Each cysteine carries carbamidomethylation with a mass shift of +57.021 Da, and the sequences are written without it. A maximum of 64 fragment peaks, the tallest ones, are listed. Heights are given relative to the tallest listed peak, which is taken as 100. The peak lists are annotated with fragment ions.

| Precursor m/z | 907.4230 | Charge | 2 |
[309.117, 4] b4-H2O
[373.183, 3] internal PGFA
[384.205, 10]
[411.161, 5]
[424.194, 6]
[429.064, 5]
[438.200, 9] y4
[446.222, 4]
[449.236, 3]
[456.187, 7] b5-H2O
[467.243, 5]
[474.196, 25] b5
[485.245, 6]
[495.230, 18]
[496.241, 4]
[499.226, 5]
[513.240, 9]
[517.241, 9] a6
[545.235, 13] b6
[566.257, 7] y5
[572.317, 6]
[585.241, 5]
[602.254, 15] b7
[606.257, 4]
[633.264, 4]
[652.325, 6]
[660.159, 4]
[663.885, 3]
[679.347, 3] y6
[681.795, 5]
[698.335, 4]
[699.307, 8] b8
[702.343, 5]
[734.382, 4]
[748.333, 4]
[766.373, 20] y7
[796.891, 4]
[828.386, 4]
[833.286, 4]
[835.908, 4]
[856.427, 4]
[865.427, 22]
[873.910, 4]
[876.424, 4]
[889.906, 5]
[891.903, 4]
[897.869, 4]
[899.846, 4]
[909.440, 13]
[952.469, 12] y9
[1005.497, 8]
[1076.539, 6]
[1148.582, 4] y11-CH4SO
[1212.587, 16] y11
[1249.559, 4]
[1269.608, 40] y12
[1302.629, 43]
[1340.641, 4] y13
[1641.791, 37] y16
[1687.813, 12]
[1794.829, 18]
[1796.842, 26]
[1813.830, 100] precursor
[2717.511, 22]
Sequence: DGPGFAGPYSVSLQGM(ox)SK
Conf.: confident
Elemental formula: C79H120N20O27S | Error: -2.1 ppm | Backbone bonds with an ion: 10 of 17 | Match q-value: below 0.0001 | Protein: Cadherin domain-containing protein (A0A8C9ZDM0) | Location: 493-510 | Observed mass: 1812.831 Da | Stretches of unproven order: D1-G2, P3-F5, S10-V11, G15-K18
Apparently also in the isolation window: AGPWTPEAAAEYPEAVR [z=2] - 513.24 (b5) | 734.38 (y6) | 1005.50 (y9) | 1076.54 (y10) | 1302.63 (y12)

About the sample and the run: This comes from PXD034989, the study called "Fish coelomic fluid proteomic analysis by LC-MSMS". Proteolytic enzyme: trypsin. Run on timsTOF Pro.